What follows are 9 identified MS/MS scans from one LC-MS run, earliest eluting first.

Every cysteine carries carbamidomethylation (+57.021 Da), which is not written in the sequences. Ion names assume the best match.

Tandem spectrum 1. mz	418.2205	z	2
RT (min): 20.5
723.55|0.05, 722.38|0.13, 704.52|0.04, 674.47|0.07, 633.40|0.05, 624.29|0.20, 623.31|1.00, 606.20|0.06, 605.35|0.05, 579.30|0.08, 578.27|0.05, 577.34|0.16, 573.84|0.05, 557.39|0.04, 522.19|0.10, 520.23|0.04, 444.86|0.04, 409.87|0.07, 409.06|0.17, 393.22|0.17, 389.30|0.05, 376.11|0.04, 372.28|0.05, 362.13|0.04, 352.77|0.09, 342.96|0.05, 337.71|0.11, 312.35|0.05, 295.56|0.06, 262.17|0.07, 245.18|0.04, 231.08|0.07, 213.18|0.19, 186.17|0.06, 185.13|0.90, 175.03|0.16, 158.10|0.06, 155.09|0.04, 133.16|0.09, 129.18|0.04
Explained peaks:
y1-NH3 158.10
y1 175.03
a2 185.13
b2 213.18
y2-NH3 245.18
y2 262.17
y5^2 312.35
y6-H2O^2 352.77
y3-NH3 376.11
y3 393.22
precursor-H2O^2 409.06
y4 522.19
y5-H2O 605.35
y5-NH3 606.20
y5 623.31
y5+i 624.29
a6 633.40
y6 722.38
y6+i 723.55
Proposed peptides:
1) IVTEMSR	very high
Bond coverage: 6 of 6
Neutral mass: 834.426 Da
Residues the ladder does not order: none

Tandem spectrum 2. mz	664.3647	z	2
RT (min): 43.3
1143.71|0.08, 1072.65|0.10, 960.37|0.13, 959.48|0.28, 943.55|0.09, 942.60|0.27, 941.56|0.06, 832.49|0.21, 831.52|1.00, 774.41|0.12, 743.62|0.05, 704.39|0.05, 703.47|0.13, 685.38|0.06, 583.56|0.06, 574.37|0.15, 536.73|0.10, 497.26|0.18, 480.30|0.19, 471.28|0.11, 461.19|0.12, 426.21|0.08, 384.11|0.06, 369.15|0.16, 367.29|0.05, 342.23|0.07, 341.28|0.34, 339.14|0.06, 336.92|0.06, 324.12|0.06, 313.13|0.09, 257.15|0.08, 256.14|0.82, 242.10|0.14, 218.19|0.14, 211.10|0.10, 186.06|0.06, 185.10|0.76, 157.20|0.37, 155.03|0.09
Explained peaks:
a2 157.20
b2 185.10
y2 218.19
b3 256.14
a4 341.28
b4 369.15
y4 461.19
y9-H2O^2 471.28
b5-NH3 480.30
b5 497.26
y10^2 536.73
y5 574.37
y6-H2O 685.38
y6 703.47
y6+i 704.39
y7 774.41
y8 831.52
y8+i 832.49
y9-H2O 941.56
y9 959.48
y9+i 960.37
y10 1072.65
y11 1143.71
Proposed peptides:
1) LAALQGAEINEAK	very high
Bond coverage: 9 of 12
Neutral mass: 1326.715 Da
Residues the ladder does not order: L1-A2, N10-E11, A12-K13

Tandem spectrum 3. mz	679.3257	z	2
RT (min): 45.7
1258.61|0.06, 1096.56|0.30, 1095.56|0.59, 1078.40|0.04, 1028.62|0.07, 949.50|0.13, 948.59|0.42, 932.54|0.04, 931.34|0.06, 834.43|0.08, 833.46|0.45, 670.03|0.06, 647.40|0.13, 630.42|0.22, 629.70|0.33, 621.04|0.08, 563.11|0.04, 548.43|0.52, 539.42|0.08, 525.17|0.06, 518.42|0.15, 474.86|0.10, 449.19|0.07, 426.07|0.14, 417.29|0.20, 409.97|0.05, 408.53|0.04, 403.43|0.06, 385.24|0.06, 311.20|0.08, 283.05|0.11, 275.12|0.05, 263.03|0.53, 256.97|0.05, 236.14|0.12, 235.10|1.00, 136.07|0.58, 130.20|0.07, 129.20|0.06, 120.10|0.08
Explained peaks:
imm F 120.10
y1-H2O 129.20
y1-NH3 130.20
imm Y 136.07
a2 235.10
b2 263.03
y2 275.12
y3-H2O 385.24
y3 403.43
y6^2 417.29
y7^2 474.86
y4 518.42
b4 525.17
y8-H2O^2 539.42
y8^2 548.43
y9-H2O^2 621.04
y9^2 629.70
y5 647.40
y6 833.46
y6+i 834.43
y7 948.59
y7+i 949.50
y8 1095.56
y8+i 1096.56
y9 1258.61
Proposed peptides:
1) VYFDWEDQKK	very high
Bond coverage: 8 of 9
Neutral mass: 1356.637 Da
Residues the ladder does not order: none

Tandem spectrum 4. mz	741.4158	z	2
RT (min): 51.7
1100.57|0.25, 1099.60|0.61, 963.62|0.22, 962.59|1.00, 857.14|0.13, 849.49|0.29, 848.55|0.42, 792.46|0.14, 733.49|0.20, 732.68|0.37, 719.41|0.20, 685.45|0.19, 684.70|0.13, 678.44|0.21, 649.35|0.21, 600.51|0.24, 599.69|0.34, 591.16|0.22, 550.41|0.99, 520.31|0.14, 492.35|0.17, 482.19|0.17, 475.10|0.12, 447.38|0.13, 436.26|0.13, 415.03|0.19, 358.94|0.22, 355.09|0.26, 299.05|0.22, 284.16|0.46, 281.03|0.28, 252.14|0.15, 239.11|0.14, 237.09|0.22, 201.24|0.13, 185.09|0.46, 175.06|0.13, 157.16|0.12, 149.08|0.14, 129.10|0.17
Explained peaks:
a2 or y1-H2O 157.16
y1 175.06
b2 185.09
b3 284.16
y3 436.26
a5 492.35
b5 520.31
y9^2 550.41
y10^2 599.69
y11^2 649.35
y5 678.44
precursor-H2O^2 732.68
y7 848.55
y7+i 849.49
y8 962.59
y8+i 963.62
y9 1099.60
y9+i 1100.57
Proposed peptides:
1) LAVVHNGIIENFR	very high
Bond coverage: 8 of 12
Neutral mass: 1480.817 Da
Residues the ladder does not order: L1-A2, G7-I8, I9-E10, N11-F12

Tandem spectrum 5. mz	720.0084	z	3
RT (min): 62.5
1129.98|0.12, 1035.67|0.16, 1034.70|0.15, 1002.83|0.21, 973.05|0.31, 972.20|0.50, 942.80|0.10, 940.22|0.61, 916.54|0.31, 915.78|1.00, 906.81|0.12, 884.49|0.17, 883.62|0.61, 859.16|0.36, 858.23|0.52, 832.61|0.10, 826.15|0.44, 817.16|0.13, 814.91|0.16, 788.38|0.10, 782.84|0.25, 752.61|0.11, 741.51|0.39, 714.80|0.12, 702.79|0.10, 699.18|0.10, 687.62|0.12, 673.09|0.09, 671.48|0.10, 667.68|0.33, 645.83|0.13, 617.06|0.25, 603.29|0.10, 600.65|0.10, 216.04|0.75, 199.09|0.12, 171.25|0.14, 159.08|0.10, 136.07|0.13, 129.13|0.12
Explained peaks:
b2-NH3 199.09
b2 216.04
y10^2 617.06
y11^2 667.68
y14^2 858.23
y15^2 915.78
y16^2 972.20
Proposed peptides:
1) TNLDSM[Oxidation]FTCTRPLIEGMR	high
2) TNLDSMFTCTRPLIEGM[Oxidation]R	very low
Bond coverage: 5 of 17
Neutral mass: 2157.003 Da
Residues the ladder does not order: T1-N2, S5-F7, C9-R18

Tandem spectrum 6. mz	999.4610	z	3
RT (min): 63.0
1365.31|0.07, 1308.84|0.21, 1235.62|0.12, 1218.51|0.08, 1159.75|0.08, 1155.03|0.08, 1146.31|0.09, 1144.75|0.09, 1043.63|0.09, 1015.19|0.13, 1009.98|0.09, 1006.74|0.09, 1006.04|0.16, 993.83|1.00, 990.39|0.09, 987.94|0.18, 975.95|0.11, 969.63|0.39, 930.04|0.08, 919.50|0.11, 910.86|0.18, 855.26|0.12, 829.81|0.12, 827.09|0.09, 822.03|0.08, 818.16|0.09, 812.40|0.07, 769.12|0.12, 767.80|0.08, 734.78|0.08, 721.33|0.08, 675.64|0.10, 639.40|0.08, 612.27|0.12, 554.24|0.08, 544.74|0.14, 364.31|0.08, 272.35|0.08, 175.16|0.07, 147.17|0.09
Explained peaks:
y1 147.17
y3-NH3 364.31
y10^2 554.24
y6-NH3 639.40
y12^2 675.64
y16^2 or y8-NH3 855.26
y17-NH3^2 or y17-H2O^2 910.86
y17^2 919.50
y9 969.63
precursor-H2O^3 993.83
b9 1159.75
b23^2 1308.84
Proposed peptides:
1) QRELLQEFDQSASDENHPESAGFFSK	high
Bond coverage: 6 of 25
Neutral mass: 2995.361 Da
Residues the ladder does not order: Q1-D9, Q10-D14, E15-N16, P18-F23, F24-S25

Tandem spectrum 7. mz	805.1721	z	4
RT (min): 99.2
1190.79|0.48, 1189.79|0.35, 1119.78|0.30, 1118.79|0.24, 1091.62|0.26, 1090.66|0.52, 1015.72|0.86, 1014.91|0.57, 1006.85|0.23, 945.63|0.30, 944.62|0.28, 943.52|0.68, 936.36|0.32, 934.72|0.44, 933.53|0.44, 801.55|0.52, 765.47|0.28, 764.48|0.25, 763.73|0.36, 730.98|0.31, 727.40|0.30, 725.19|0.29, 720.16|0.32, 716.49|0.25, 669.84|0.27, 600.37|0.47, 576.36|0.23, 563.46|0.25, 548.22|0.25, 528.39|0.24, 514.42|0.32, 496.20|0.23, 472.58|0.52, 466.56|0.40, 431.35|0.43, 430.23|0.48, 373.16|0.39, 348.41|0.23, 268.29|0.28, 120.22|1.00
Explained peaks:
imm F 120.22
y3 373.16
y4 430.23
b8^2 472.58
y6 600.37
y9 933.53
b8 943.52
b8+i 944.62
y21^2 1014.91
b9 1090.66
b9+i 1091.62
y11 1118.79
b10 1189.79
Proposed peptides:
1) TTRQDELVFVPLGGVGEIGMNAGLYGIGPEK	high
Bond coverage: 8 of 30
Neutral mass: 3216.659 Da
Residues the ladder does not order: T1-V8, P11-M20, N21-A22, G23-Y25, G26-I27, P29-K31

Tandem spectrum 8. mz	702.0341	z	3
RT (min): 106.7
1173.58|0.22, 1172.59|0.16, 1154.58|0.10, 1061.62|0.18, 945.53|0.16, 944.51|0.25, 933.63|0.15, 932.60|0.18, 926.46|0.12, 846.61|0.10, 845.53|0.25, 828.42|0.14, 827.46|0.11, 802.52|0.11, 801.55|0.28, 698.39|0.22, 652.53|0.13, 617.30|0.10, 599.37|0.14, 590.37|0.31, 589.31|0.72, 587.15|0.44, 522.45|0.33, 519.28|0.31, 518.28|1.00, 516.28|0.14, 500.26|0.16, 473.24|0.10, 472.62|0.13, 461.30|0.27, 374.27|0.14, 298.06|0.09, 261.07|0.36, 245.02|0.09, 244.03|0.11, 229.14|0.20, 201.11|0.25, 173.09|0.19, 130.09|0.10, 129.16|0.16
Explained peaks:
y1-H2O 129.16
a2 173.09
b2 201.11
y2 261.07
y3 374.27
y4 461.30
y5-H2O 500.26
b5 516.28
y5 518.28
y5+i 519.28
b10^2 522.45
b11^2 587.15
y6 589.31
y6+i 590.37
b6-H2O 599.37
b6 617.30
b12^2 652.53
b7-H2O 698.39
y8 801.55
y8+i 802.52
b8-H2O 827.46
b8 845.53
b8+i 846.61
b9-H2O 926.46
y9 932.60
b9 944.51
b9+i 945.53
y10 1061.62
b11-H2O 1154.58
b11 1172.59
Proposed peptides:
1) VTDEATVEVVEMVLAGSINK	very high
Bond coverage: 13 of 19
Neutral mass: 2103.080 Da
Residues the ladder does not order: V1-T2, D3-A5, V7-E8, V13-L14, N19-K20

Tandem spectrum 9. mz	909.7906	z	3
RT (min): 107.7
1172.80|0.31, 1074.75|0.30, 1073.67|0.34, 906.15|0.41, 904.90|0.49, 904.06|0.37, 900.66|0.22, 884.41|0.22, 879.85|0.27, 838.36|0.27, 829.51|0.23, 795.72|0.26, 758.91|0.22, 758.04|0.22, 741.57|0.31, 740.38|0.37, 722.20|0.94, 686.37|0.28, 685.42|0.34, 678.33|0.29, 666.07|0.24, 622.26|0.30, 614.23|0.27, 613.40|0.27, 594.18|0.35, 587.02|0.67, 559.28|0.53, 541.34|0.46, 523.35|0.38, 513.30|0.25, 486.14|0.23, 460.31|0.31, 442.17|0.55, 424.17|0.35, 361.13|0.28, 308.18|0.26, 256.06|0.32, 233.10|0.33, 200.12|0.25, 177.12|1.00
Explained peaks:
y2 177.12
y3 308.18
y4-H2O 361.13
b5 460.31
b6-H2O 541.34
b6 559.28
b15^2 722.20
precursor-H2O^3 904.06
b11 1073.67
b12 or y12 1172.80
Proposed peptides:
1) VSATTVAQSLDVAQALTQAGYTATAMTG	high
Bond coverage: 6 of 27
Neutral mass: 2726.350 Da
Residues the ladder does not order: V1-T5, A7-D11, V12-A15, L16-A25, T27-G28

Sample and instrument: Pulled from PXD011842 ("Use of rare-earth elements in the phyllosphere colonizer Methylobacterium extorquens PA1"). The sample derives from Methylorubrum extorquens PA1. Protease: trypsin. Acquisition: HCD on Orbitrap Fusion. Fragment masses are of low resolution, good to about 0.5 m/z.